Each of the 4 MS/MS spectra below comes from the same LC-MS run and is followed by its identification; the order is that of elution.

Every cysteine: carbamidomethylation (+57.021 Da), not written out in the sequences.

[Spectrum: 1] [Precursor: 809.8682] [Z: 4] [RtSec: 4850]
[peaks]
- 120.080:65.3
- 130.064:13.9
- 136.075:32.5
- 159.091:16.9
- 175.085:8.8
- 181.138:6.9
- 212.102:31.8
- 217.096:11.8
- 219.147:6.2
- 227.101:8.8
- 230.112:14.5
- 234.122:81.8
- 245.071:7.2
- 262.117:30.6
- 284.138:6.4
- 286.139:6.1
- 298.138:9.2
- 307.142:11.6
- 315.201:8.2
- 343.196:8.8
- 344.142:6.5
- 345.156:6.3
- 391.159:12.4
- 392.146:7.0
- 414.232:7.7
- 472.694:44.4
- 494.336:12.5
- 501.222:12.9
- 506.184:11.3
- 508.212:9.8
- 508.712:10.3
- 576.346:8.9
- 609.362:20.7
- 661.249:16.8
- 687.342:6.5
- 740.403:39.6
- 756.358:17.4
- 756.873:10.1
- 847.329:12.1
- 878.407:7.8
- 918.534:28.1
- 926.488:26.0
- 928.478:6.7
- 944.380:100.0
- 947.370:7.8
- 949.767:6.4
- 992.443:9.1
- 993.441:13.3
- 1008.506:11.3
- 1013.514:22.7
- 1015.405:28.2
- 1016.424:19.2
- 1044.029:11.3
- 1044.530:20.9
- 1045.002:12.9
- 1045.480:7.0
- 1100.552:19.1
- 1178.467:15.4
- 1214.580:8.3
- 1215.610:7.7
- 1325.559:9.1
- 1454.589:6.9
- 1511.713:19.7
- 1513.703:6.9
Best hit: NFEDVAFDEKKNVFVEFYAPWCGHCK
Reliability: 0.90
Mods: only the fixed ones | Cleavages seen: 10 of 25 | Organism: Homo sapiens
Fragment annotation: [(120.08, "imm(F)"), (136.08, "imm(Y)"), (159.09, "imm(W)"), (234.12, "a2"), (262.12, "b2"), (284.14, "internal PW"), (286.14, "internal DVA"), (307.14, "y2"), (344.14, "internal EDV"), (391.16, "b3"), (472.69, "y7^2"), (501.22, "y4"), (506.18, "b4"), (508.21, "y8^2"), (508.71, "y8^2+i"), (661.25, "y5"), (847.33, "y6"), (944.38, "y7"), (992.44, "y24^3"), (1454.59, "y11")]

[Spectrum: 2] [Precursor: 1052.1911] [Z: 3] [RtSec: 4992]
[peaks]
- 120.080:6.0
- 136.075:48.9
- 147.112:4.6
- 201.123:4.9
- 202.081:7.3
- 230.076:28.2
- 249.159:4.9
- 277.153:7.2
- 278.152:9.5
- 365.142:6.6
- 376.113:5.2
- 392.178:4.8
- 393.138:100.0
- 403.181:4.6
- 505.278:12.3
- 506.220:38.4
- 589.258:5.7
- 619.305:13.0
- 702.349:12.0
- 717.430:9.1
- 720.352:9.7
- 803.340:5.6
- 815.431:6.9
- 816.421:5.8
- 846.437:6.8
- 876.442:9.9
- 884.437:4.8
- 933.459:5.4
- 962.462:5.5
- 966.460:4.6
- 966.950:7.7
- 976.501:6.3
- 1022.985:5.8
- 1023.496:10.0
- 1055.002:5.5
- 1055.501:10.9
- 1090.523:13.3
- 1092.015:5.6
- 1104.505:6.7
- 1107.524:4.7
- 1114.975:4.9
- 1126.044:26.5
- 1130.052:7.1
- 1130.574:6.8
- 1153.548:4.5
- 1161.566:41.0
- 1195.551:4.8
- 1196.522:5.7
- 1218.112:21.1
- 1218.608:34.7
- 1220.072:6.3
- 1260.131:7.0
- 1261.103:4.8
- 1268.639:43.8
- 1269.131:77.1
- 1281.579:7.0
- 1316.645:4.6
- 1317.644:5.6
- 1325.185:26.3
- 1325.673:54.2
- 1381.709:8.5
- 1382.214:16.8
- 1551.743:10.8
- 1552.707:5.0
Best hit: NDYLLTLAAANAHQDRYYQTDLVNIMK
Reliability: 0.99
Mods: none | Cleavages seen: 15 of 26 | Organism: Homo sapiens
Fragment annotation: [(136.08, "imm(Y)"), (147.11, "y1"), (202.08, "a2"), (230.08, "b2"), (249.16, "internal YL-CO"), (277.15, "internal YL"), (278.15, "y2"), (365.14, "a3"), (376.11, "b3-NH3"), (392.18, "internal DYL"), (393.14, "b3"), (505.28, "y4"), (506.22, "b4"), (619.31, "b5"), (702.35, "b6-H2O"), (717.43, "y6"), (720.35, "b6"), (815.43, "b7-H2O"), (884.44, "b16^2"), (962.46, "y15^2"), (1055.00, "y17^2"), (1055.50, "y17^2+i"), (1090.52, "y18^2"), (1126.04, "y19^2"), (1153.55, "b20-NH3^2"), (1161.57, "y20^2"), (1218.11, "y21^2"), (1218.61, "y21^2+i"), (1268.64, "y22^2"), (1269.13, "y22^2+i"), (1316.65, "b23-H2O^2"), (1381.71, "y24^2"), (1382.21, "y24^2+i")]

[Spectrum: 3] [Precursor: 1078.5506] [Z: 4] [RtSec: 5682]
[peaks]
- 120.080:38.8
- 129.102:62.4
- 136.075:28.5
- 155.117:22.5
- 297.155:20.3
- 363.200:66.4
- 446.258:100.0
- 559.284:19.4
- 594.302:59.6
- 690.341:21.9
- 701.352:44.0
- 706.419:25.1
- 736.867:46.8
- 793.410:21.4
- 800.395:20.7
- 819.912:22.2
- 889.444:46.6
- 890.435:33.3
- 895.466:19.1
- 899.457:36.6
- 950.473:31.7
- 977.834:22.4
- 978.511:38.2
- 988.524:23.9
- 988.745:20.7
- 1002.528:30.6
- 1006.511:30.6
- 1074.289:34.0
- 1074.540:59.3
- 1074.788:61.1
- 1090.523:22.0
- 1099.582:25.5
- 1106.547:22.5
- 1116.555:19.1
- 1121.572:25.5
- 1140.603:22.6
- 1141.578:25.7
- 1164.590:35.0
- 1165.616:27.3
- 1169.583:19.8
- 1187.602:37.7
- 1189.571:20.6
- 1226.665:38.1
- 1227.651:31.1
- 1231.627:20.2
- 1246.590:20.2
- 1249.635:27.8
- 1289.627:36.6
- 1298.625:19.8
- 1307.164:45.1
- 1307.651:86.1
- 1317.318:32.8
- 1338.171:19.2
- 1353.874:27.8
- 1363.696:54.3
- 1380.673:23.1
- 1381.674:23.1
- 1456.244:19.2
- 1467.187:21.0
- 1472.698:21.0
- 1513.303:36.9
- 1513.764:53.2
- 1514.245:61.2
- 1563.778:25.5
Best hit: KYAPTEAQLNAVDALIDSMSLAKKDEKTDTLEDLFPTTK
Reliability: 0.90
Mods: none | Cleavages seen: 17 of 38 | Organism: Homo sapiens
Fragment annotation: [(120.08, "imm(F)"), (129.10, "y1-H2O"), (136.08, "imm(Y)"), (363.20, "b3"), (446.26, "y4"), (594.30, "b11^2"), (690.34, "b6"), (701.35, "b13^2"), (706.42, "y6"), (736.87, "b14^2"), (793.41, "b15^2"), (889.44, "b8"), (950.47, "y8"), (977.83, "b27^3"), (1002.53, "b9"), (1074.29, "prec-NH3^4"), (1074.54, "prec-NH3^4+i"), (1074.79, "prec-NH3^4+2i"), (1116.56, "b10"), (1140.60, "y20^2"), (1141.58, "y31^3"), (1164.59, "y10"), (1169.58, "b11-H2O"), (1187.60, "b11"), (1249.64, "y22^2"), (1298.63, "y23-NH3^2"), (1307.16, "y23^2"), (1363.70, "y24^2"), (1380.67, "y12"), (1381.67, "y12+i")]

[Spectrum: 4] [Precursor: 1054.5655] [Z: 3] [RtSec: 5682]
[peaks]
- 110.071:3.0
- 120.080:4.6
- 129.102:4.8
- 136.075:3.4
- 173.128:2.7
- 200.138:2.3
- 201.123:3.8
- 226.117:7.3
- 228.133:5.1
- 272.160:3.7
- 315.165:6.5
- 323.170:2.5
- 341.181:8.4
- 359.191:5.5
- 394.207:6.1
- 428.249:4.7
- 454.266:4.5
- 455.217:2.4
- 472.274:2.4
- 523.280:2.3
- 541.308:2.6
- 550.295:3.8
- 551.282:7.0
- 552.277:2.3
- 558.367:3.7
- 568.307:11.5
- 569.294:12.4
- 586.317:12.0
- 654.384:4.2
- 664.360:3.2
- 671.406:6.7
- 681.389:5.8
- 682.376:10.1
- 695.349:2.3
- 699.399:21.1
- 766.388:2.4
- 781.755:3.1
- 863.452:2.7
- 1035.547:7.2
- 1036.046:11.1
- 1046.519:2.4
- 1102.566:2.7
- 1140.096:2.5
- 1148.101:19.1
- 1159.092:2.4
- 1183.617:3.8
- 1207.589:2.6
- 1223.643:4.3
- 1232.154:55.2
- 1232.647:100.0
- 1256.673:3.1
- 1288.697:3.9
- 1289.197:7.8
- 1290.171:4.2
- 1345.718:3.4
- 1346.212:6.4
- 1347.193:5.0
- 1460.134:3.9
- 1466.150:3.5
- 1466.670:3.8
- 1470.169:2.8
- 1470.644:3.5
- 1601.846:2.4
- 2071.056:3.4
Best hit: TGISLNIPAPQPVCISEKQENDVINAILK
Reliability: 0.90
Mods: only the fixed ones | Cleavages seen: 10 of 28 | Organism: Homo sapiens
Fragment annotation: [(129.10, "y1-H2O"), (173.13, "internal IS-CO"), (200.14, "internal LN-CO"), (201.12, "internal IS"), (226.12, "internal PQ"), (228.13, "internal LN"), (272.16, "b3"), (315.17, "internal SLN"), (323.17, "internal PQP"), (341.18, "b4-H2O"), (359.19, "b4"), (394.21, "internal PAPQ"), (428.25, "internal ISLN"), (454.27, "b5-H2O"), (472.27, "b5"), (558.37, "y5"), (568.31, "b6-H2O"), (569.29, "b6-NH3"), (586.32, "b6"), (671.41, "a7"), (681.39, "b7-H2O"), (682.38, "b7-NH3"), (695.35, "internal PQPVCI"), (699.40, "b7"), (1035.55, "y18^2"), (1036.05, "y18^2+i"), (1148.10, "y20^2"), (1183.62, "y21^2"), (1223.64, "y22-NH3^2"), (1232.15, "y22^2"), (1232.65, "y22^2+i"), (1256.67, "y11"), (1288.70, "y23^2"), (1289.20, "y23^2+i"), (1345.72, "y24^2"), (1346.21, "y24^2+i")]

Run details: Biological source: Homo sapiens. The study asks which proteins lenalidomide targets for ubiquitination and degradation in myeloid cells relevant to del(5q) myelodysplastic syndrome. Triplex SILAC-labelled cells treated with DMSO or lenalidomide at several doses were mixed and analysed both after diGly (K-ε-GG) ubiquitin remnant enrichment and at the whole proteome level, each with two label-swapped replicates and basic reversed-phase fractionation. Recorded for this sample: extract: whole proteome; method: triplex SILAC (light/medium/heavy), basic reversed-phase fractionation, Q Exactive; silac mix: light lenalidomide 1 uM, medium lenalidomide 10 uM, heavy DMSO; fraction: 21. Digested with trypsin. Fragmented by HCD.